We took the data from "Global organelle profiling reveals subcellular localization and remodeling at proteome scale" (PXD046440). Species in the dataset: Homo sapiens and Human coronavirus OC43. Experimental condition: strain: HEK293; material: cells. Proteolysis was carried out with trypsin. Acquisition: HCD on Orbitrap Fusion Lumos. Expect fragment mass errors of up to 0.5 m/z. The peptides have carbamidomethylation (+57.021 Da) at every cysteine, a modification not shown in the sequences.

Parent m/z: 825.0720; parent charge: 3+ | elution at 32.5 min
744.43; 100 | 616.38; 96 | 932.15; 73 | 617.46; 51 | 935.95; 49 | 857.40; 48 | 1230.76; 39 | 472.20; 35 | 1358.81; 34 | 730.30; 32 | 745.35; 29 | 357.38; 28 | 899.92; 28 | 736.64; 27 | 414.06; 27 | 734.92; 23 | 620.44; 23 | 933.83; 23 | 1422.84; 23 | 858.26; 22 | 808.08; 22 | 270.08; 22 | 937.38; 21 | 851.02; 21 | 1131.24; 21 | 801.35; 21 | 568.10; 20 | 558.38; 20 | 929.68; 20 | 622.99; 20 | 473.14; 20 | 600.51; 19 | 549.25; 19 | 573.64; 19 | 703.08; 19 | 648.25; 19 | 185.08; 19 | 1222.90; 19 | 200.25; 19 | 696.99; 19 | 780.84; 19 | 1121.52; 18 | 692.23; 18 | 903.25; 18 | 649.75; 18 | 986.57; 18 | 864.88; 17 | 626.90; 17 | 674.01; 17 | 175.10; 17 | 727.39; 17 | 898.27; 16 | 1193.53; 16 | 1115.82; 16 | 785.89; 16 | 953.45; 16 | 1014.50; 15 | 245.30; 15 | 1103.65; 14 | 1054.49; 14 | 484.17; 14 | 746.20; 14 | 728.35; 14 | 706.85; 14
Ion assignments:
175.10: y1
472.20: y4
616.38: y6
744.43: y7
857.40: y8
986.57: y9
1230.76: y11
730.30: y13^2
1054.49: y20^2
1131.24: y22^2
270.08: b3
1014.50: b11
929.68: b18^2
727.39: y7-NH3
185.08: a2
558.38: b12^2 or y10^2
1115.82: y10 or b12
1358.81: y12 or b14
617.46: y6 M+1
745.35: y7 M+1
858.26: y8 M+1
Best candidate: DPGPPR(+0.98)PPAGATQDEELQGSPLSR
Probability: 55%
Alternative assignments: DPGPPRPPAGATQDEELQGSPLSR as its M+1 isotope [25%]